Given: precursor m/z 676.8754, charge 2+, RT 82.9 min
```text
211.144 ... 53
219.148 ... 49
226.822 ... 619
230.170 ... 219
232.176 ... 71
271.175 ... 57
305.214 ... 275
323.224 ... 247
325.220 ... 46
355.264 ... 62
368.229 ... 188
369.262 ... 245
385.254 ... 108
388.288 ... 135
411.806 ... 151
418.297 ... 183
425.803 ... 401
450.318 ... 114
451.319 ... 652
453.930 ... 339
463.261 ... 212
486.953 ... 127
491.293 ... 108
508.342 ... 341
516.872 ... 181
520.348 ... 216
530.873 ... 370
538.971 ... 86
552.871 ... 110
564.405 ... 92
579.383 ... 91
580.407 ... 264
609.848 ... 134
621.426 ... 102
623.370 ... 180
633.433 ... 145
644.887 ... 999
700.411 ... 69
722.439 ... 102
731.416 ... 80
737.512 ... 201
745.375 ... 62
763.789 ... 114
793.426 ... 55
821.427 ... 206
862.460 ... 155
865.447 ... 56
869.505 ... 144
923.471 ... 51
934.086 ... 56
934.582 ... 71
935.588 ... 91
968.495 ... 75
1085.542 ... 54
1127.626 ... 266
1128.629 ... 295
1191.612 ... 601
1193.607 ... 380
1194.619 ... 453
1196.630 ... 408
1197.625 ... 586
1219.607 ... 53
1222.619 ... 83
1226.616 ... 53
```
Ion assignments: y3 (385.254); y6 (731.416); y7 (862.460); b1 (491.293); b4 (821.427); b5 (968.495); y2-17 (271.175); y3-17 (368.229); whole tag (305.214)
Likeliest peptide: [TMTpro]-WMAQFPLR [fairly high]
Mods: a TMTpro tag on the N-terminus
Monoisotopic mass: 1351.7396 Da
Bond coverage: 4 of 7
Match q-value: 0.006
Observed mass: 1351.736 Da
Order not fixed by the main ion series: A3-Q4, P6-R8

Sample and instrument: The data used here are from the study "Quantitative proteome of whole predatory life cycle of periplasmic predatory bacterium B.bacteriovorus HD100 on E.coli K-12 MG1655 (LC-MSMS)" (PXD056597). Species sampled: Bdellovibrio bacteriovorus HD100. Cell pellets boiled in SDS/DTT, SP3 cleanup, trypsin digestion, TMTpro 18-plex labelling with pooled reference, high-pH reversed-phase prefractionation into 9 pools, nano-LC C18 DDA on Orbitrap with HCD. Recorded for this sample: strain: HD100 and K-12 MG1655; material: cell pellet; genotype: wild type; medium: Ca/HEPES buffer. The protein sample was treated with trypsin for digestion. Analysis was carried out on Orbitrap Fusion Lumos.